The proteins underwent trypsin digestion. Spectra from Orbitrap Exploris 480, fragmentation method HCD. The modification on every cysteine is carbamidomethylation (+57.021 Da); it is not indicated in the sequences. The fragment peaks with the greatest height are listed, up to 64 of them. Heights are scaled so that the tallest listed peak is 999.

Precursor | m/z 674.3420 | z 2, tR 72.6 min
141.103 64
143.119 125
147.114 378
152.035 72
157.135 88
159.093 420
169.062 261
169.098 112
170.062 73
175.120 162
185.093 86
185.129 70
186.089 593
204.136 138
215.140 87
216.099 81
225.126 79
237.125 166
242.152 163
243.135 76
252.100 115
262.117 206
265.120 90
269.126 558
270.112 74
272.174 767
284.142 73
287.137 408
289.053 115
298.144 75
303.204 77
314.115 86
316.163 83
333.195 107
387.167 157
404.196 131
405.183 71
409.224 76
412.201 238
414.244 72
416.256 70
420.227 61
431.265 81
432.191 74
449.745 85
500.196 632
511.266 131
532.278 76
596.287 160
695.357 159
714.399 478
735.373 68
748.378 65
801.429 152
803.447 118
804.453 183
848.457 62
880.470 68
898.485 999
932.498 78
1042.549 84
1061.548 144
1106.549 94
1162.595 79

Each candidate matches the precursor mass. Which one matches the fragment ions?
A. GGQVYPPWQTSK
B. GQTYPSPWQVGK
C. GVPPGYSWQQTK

B (GQTYPSPWQVGK). b and y ions with a match: 1 for A, 12 for B and 2 for C.

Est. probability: 99%
Fragment ions: {"y1": 147.11, "imm. W": 159.09, "b2-NH3": 169.06, "internal-PS": 185.09, "b2": 186.09, "y2": 204.14, "internal-TY-CO": 237.13, "internal-TY": 265.12, "b3-H2O": 269.13, "b3-NH3": 270.11, "internal-PW": 284.14, "b3": 287.14, "y3": 303.20, "internal-PWQ": 412.20, "y4": 431.27, "b4-H2O": 432.19, "y8++": 449.75, "internal-PWQV": 511.27, "internal-PSPWQ": 596.29, "internal-PSPWQV": 695.36, "y6": 714.40, "y7": 801.43, "y8-H2O": 880.47, "y8": 898.49, "y9": 1061.55, "y10": 1162.60}